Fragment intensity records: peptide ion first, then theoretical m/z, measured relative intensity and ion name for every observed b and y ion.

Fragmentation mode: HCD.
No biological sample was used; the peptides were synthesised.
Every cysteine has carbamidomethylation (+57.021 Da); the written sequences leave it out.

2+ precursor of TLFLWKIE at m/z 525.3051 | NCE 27
BEGIN PEAKS
  148.060 12 <y1>
  215.139 86 <b2>
  362.207 30 <b3>
  389.239 25 <y3>
  418.239 11 <y6^2+>
  475.292 5 <b4>
  575.319 66 <y4>
  661.371 2 <b5>
  688.403 60 <y5>
  835.471 100 <y6>
  902.550 6 <b7>
END PEAKS

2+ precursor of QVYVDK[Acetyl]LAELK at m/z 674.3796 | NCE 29
BEGIN PEAKS
  147.113 40 <y1>
  228.134 47 <b2>
  260.197 35 <y2>
  389.239 15 <y3>
  391.198 21 <b3>
  460.277 27 <y4>
  560.816 15 <y9^2+>
  573.361 25 <y5>
  743.466 36 <y6>
  858.493 94 <y7>
  957.562 53 <y8>
  1120.625 100 <y9>
END PEAKS

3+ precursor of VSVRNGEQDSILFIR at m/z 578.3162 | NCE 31
BEGIN PEAKS
  175.119 12 <y1>
  187.108 14 <b2>
  274.681 3 <y4^2+>
  288.203 9 <y2>
  371.696 4 <b7^2+>
  435.271 45 <y3>
  435.725 5 <b8^2+>
  442.277 5 <b4>
  493.239 11 <b9^2+>
  536.755 10 <b10^2+>
  548.355 100 <y4>
  613.342 4 <b6>
  661.440 28 <y5>
  724.386 8 <y12^2+>
  742.384 35 <b7>
  748.472 36 <y6>
  773.920 27 <y13^2+>
  817.436 50 <y14^2+>
  863.499 31 <y7>
  870.443 7 <b8>
  985.470 11 <b9>
  991.557 7 <y8>
  1072.502 17 <b10>
  1185.586 6 <b11>
END PEAKS

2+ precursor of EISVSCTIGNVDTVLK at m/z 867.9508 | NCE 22
BEGIN PEAKS
  147.113 12 <y1>
  243.134 12 <b2>
  260.197 18 <y2>
  330.166 12 <b3>
  359.265 5 <y3>
  429.234 12 <b4>
  460.313 12 <y4>
  516.266 10 <b5>
  575.340 15 <y5>
  610.321 5 <y11^2+>
  653.837 12 <y12^2+>
  674.408 12 <y6>
  676.297 5 <b6>
  703.371 9 <y13^2+>
  746.887 44 <y14^2+>
  777.345 6 <b7>
  788.451 17 <y7>
  803.429 6 <y15^2+>
  845.473 100 <y8>
  890.429 8 <b8>
  947.450 4 <b9>
  958.557 29 <y9>
  1059.604 33 <y10>
  1160.562 6 <b11>
  1219.635 37 <y11>
  1275.589 4 <b12>
  1306.667 85 <y12>
  1405.736 10 <y13>
  1475.705 6 <b14>
  1492.768 17 <y14>
  1588.789 4 <b15>
END PEAKS

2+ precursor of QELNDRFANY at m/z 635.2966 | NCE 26
BEGIN PEAKS
  182.081 56 <y1>
  258.108 50 <b2>
  296.124 56 <y2>
  367.161 6 <y3>
  371.193 11 <b3>
  506.746 6 <y8^2+>
  514.230 6 <y4>
  544.760 39 <b9^2+>
  670.331 17 <y5>
  785.358 22 <y6>
  899.401 78 <y7>
  974.469 39 <b8>
  1012.485 100 <y8>
  1088.512 11 <b9>
  1141.527 17 <y9>
END PEAKS